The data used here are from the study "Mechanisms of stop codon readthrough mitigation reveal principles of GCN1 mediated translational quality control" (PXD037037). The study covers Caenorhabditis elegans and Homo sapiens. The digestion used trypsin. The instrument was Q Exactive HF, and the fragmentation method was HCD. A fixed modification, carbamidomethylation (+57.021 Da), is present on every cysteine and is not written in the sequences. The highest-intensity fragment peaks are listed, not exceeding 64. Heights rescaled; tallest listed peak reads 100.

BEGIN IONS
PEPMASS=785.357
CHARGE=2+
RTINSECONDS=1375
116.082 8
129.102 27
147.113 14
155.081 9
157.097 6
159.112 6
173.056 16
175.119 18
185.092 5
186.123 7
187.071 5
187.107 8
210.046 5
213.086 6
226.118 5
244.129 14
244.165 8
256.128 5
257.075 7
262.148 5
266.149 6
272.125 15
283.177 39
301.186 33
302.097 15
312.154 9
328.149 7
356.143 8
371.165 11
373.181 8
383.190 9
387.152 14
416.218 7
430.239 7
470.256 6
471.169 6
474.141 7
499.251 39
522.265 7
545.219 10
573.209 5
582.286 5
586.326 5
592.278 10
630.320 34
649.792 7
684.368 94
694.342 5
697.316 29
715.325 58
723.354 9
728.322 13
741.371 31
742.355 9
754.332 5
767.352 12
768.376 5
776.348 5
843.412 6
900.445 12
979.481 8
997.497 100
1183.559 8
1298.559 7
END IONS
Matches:
  DGVDGEPGKP[Oxidation]GEDGPK (0.70)
  something else (0.30)
Neutral mass: 1568.699 Da
Ions assigned: y1-18 129.10 | y1 147.11 | int. PG 155.08 | int. GV 157.10 | b2 173.06 | int. GK 186.12 | int. GE 187.07 | a3 244.13 | y2 244.17 | b3 272.13 | y3-18 283.18 | y3 301.19 | int. DGE 302.10 | b4 387.15 | y4 416.22 | y10^2 499.25 | a6 545.22 | b6 573.21 | int. PGKP[Oxidation]GE 582.29 | y12^2 592.28 | y13^2 649.79 | y7-18 697.32 | y7 715.33 | p-18^2 776.35 | y8 843.41 | y9 900.45 | y10-18 979.48 | y10 997.50 | y12 1183.56